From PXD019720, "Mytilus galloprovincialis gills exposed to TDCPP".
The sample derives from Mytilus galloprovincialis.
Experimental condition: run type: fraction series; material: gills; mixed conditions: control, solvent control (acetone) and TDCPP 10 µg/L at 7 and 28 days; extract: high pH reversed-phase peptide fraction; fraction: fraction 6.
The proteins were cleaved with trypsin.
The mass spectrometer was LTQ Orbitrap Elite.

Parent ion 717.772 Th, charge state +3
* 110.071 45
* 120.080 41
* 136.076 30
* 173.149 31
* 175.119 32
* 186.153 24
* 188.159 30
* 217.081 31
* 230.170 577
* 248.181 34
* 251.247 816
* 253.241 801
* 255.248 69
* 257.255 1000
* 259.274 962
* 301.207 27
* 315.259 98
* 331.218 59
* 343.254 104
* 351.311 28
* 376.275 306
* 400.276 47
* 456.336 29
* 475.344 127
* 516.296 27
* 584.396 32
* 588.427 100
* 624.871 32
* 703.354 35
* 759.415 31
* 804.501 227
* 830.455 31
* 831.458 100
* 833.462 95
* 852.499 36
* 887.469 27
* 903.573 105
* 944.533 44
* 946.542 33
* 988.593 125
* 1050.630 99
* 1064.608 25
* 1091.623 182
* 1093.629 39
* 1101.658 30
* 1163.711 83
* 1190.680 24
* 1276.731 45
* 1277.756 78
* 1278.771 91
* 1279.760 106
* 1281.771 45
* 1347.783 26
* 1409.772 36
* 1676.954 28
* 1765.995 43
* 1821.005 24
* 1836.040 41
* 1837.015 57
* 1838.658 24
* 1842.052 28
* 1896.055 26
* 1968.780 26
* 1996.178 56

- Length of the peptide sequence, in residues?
  Length: 13 residues.

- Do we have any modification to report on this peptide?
  Yes. Modification list: a TMT 6/10/11-plex tag on the N-terminus, a TMT 6/10/11-plex tag on K4 and a TMT 6/10/11-plex tag on K13.

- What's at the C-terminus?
  K, that is, lysine.

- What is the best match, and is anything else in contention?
  (+229.16)-TANK(+229.16)DIFVSELVK(+229.16) [0.99]

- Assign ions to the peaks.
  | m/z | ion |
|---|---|
| 230.170 | cleaved tag |
| 376.275 | y1 |
| 804.501 | y5 |
| 475.344 | y2 |
| 988.593 | b5 |
| 903.573 | y6 |
| 588.427 | y3 |
| 1050.630 | y7 |
| 1278.771 | y9 |
| 1163.711 | y8 |
| 331.218 | b1 |
| 120.080 | imm F |
| 624.871 | b7(2+) |
| 1101.658 | b6 |
| 1676.954 | b11 |
| 516.296 | b3 |
| 1347.783 | b8 |

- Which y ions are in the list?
  y1, y2, y3, y5, y6, y7, y8 and y9.

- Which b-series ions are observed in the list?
  b1, b3, b5, b6, b7, b8 and b11.

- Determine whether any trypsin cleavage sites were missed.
  Yes: after K4 (1 in all).

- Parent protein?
  Receptor-interacting serine/threonine-protein kinase 5 (MGAL_10B022199, A0A8B6D3Z5), residues 35 to 47.